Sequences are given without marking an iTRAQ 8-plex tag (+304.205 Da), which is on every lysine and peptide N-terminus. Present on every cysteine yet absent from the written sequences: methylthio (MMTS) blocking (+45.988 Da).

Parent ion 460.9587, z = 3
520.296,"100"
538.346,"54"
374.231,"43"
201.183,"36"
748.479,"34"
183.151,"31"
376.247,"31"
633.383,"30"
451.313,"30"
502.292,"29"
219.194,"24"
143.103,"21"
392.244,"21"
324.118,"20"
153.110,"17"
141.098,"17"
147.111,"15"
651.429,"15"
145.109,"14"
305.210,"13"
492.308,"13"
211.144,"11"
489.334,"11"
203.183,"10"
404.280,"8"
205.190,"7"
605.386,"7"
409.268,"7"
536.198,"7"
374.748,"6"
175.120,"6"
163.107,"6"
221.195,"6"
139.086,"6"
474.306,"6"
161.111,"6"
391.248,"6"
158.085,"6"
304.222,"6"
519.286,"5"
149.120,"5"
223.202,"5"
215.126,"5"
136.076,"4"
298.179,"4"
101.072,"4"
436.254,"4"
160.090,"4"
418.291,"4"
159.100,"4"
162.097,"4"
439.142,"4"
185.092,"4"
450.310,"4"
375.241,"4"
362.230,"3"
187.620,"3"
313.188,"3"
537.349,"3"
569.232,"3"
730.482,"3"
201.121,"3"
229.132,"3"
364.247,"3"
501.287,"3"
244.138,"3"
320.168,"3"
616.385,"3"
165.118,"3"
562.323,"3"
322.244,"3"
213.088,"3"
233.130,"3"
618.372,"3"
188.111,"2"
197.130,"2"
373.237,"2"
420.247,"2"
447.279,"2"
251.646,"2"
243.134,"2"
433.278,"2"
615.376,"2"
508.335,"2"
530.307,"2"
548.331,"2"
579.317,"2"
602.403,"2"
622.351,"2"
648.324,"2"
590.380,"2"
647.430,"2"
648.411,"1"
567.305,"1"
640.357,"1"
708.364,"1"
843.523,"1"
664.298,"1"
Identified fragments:
mz,ion
451.313,y1 +K
538.346,y2 +S
651.429,y3 +L
748.479,y4 +P
374.748,y4^2
392.244,b1 +S
520.296,b2 +Q
633.383,b3 +I
843.523,b5 +PL
730.482,y4-H2O
502.292,b2-H2O
615.376,b3-H2O
364.247,a1
492.308,a2
605.386,a3
305.210,whole tag
Likeliest peptide: SQIPLSK (prob. 99%)
Mods: only the fixed ones
Molecular formula: C48[13C]14H109N15[15N]2O17
Theoretical neutral mass: 1379.8598 Da
Matched intensity: 40%
Source protein: X-ray repair cross-complementing protein 5 (XRCC5, P13010)
Protein positions: 526-532
Residues the ladder does not order: none

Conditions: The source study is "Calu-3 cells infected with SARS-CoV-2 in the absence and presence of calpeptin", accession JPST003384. The sample derives from Homo sapiens. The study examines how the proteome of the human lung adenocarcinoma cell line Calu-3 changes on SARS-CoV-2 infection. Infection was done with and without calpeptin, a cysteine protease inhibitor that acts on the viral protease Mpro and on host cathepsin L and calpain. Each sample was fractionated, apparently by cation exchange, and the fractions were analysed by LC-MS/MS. The sample: strain: Calu-3; material: cells. Proteolysis: trypsin. Spectra from TripleTOF 5600.